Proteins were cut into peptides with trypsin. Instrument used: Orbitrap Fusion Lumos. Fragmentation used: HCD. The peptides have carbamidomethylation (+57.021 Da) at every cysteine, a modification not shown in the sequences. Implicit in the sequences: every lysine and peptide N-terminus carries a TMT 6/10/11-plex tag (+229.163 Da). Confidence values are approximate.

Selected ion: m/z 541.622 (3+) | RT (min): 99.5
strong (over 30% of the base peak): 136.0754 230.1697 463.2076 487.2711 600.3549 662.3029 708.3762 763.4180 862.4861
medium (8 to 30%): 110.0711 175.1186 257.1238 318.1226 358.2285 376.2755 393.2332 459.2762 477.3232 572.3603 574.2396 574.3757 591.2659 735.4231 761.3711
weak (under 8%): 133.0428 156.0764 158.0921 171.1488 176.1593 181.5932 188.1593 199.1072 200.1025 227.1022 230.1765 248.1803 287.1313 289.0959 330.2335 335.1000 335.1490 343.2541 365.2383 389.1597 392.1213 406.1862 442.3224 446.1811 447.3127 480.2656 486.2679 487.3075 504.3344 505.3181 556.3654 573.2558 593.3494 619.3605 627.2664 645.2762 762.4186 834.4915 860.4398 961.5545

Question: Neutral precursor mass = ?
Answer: 1621.844 Da, from (m/z − 1.00728) × 3.

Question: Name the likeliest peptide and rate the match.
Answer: QELYVVAQGACR - 99%

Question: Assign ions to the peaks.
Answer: 175.1186 (y1); 335.1490 (y2); 406.1862 (y3); 463.2076 (y4); 591.2659 (y5); 662.3029 (y6); 761.3711 (y7); 860.4398 (y8); 358.2285 (b1); 487.2711 (b2); 600.3549 (b3); 763.4180 (b4); 862.4861 (b5); 961.5545 (b6); 158.0921 (y1-NH3); 318.1226 (y2-NH3); 389.1597 (y3-NH3); 446.1811 (y4-NH3); 574.2396 (y5-NH3); 645.2762 (y6-NH3); 330.2335 (a1); 459.2762 (a2); 572.3603 (a3); 735.4231 (a4); 834.4915 (a5); 200.1025 (int(AQ)); 257.1238 (int(AQG)); 289.0959 (int(GAC)); 133.0428 (imm. C(cam)); 136.0754 (imm. Y); 230.1697 (tag ion)

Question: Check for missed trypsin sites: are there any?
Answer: The peptide contains none.

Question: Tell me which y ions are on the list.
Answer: y1, y2, y3, y4, y5, y6, y7 and y8.

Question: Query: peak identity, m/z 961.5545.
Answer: At m/z 961.5545 the ion is b6, which denotes the first 6 residues (QELYVV), charge 1+.

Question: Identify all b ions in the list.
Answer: b1, b2, b3, b4, b5 and b6.